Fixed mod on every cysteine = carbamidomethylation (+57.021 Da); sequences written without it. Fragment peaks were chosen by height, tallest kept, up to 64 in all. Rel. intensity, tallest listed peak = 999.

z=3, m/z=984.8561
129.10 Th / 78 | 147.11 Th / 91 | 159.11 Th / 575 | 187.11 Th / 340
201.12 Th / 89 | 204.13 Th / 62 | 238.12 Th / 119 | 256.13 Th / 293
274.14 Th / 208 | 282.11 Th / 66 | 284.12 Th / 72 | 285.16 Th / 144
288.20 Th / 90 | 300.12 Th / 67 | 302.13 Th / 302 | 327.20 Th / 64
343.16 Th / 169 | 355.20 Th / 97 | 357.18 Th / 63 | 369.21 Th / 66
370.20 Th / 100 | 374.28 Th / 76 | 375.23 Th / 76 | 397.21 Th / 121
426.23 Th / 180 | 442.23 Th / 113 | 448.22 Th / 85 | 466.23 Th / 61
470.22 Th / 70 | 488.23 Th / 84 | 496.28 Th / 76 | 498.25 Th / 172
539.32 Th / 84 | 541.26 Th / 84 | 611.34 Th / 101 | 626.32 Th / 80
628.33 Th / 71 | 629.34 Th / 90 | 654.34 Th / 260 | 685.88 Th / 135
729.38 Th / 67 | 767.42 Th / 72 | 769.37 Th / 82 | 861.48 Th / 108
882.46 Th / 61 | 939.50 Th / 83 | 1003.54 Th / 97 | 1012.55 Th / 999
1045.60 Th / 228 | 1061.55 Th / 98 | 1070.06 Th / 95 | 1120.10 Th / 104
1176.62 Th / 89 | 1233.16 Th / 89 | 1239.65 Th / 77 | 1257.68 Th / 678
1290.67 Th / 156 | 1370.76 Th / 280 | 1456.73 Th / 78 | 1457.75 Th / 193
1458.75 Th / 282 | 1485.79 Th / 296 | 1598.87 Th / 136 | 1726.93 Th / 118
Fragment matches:
  147.11 y1
  374.28 y3
  861.48 y7
  1045.60 y9
  1257.68 y11
  629.34 y11++
  1370.76 y12
  685.88 y12++
  1485.79 y13
  1598.87 y14
  1726.93 y15
  1012.55 y18++
  1070.06 y19++
  1176.62 y21++
  1233.16 y22++
  1290.67 y23++
  187.11 b2
  274.14 b3
  488.23 b5
  129.10 y1-H2O
  1003.54 y18-H2O++
  1061.55 y19-NH3++
  256.13 b3-H2O
  355.20 b4-H2O
  470.22 b5-H2O
  159.11 a2
  201.12 SL internal
  282.11 DPS-H2O internal
  284.12 PDA internal
  300.12 DPS internal
  302.13 SVD internal
  327.20 LNV internal
  343.16 DLN internal
  357.18 QID internal
  397.21 IPDA internal
  426.23 PSLQ internal
  442.23 VDLN internal
  539.32 PSLQI internal
  654.34 PSLQID internal
Shortlist:
1. SVSVDLNVDPSLQIDIPDALSERDKVK (high)
Monoisotopic mass: 2951.5451 Da; Species: Homo sapiens; Neutral mass: 2951.546 Da; Stretches of unproven order: S1-V2, N7-V8, P10-L12, P17-D18, A19-L20, S21-D24, K25-V26

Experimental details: Sample organism: Homo sapiens. Conditions of this sample: clinical group: histologically normal; time: fetal; material: testis; extract: basic reversed-phase peptide fractionation; method: basic reversed-phase fractionation, LTQ Orbitrap Elite; fraction: 09. Cleavage enzyme: trypsin. Fragment ions were generated by HCD.